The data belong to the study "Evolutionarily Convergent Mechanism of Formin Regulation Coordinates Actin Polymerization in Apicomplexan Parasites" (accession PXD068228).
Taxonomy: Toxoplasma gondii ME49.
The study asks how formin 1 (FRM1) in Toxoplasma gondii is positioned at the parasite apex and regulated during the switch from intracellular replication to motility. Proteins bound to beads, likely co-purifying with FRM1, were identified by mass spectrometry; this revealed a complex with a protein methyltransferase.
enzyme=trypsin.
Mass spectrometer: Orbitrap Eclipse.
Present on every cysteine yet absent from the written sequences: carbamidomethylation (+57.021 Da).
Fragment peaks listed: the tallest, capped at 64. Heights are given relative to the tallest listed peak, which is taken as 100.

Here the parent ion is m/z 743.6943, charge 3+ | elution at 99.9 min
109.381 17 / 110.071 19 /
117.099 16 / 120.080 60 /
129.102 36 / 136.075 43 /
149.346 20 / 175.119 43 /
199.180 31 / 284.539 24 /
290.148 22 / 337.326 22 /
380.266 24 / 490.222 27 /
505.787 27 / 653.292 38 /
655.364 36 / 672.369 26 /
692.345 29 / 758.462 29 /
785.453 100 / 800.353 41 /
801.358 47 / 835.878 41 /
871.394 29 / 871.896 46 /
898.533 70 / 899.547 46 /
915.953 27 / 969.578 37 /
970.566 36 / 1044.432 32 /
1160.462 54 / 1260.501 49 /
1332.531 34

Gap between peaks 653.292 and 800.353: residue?
The gap comes to 147.061. The residue that fits is phenylalanine (F), residue mass 147.068.

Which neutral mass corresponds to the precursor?
It is 2228.061 Da, since (m/z − 1.00728) × 3 gives that value.

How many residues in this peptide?
It contains 19 residues.

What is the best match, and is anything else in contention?
RSDLLSLLATDEDFYAEDR
Confidence: confident, 99%

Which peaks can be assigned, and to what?
120.08 → F immonium
136.08 → Y immonium
175.12 → y1
290.15 → y2
490.22 → y4
653.29 → y5
672.37 → b6
785.45 → b7
800.35 → y6
898.53 → b8
969.58 → b9
1044.43 → y8
1260.50 → y10

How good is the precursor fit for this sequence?
The deviation from the calculated m/z of 743.6938 is +0.6 ppm.

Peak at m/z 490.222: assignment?
The signal at m/z 490.222 is annotated y4: the last 4 residues (AEDR), charge 1+.